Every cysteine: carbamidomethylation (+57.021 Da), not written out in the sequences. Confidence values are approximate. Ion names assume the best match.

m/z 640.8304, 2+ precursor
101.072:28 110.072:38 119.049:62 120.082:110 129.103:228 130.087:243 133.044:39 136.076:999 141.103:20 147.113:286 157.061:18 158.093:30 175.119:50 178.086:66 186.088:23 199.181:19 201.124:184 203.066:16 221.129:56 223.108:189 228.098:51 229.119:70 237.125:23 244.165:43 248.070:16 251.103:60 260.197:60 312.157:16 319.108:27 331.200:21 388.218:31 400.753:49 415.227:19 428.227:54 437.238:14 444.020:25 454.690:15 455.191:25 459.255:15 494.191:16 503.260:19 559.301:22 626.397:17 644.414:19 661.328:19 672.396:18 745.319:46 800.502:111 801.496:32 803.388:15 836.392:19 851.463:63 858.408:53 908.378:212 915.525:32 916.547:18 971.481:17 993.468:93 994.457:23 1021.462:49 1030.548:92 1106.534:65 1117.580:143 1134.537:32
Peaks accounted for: 129.103 [y1-H2O], 130.087 [y1-NH3], 136.076 [imm. Y], 147.113 [y1], 201.124 [int DI-CO], 203.066 [int SD], 223.108 [a2], 229.119 [int DI], 251.103 [b2], 260.197 [y2], 400.753 [y7++], 428.227 [int DGVR], 454.690 [b8++], 559.301 [y10++], 626.397 [y5-H2O], 644.414 [y5], 800.502 [y7], 908.378 [b8], 915.525 [y8], 993.468 [a9], 1021.462 [b9], 1030.548 [y9], 1117.580 [y10], 1134.537 [b10]
Interpretation: YSDDGVRDILK
ID confidence: near certain, 99%
PTMs: none
Theoretical neutral mass: 1279.6408 Da
Error: +4.2 ppm
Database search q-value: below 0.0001
Protein: Isoleucine--tRNA ligase (ileS, A0AA87NP28)
Residues: 677-687

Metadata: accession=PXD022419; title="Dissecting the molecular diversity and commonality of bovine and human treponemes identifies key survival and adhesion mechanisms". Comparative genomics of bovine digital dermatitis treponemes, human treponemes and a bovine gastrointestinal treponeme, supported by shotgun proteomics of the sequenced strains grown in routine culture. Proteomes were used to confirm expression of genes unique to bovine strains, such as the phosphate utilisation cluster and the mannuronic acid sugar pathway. The sample: material: cell pellet. Digestion: trypsin. Spectrometer: Q Exactive.